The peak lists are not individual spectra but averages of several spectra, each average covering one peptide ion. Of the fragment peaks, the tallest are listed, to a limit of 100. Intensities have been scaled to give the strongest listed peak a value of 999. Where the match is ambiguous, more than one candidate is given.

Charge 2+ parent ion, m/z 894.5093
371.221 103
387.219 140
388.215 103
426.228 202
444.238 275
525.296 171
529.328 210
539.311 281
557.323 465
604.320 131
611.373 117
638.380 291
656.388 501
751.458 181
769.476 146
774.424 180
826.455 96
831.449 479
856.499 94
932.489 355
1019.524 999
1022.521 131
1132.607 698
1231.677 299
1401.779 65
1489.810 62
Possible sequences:
- SVLSGLVISTGGLQESLK (confident)
Modified residues: none | Calculated monoisotopic mass: 1787.0040 Da | Intensity explained: 90% | Bonds covered: 9 of 17
Assigned peaks: 604.320 = y5; 774.424 = y7; 831.449 = y8; 932.489 = y9; 1019.524 = y10; 1132.607 = y11; 1231.677 = y12; 1401.779 = y14; 387.219 = b4; 444.238 = b5; 557.323 = b6; 656.388 = b7; 769.476 = b8; 856.499 = b9; 426.228 = b5-H2O; 539.311 = b6-H2O; 638.380 = b7-H2O; 751.458 = b8-H2O; 529.328 = a6; 371.221 = int LSGL

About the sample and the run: The sample was taken from Zea mays. Precursor fragmentation: CID.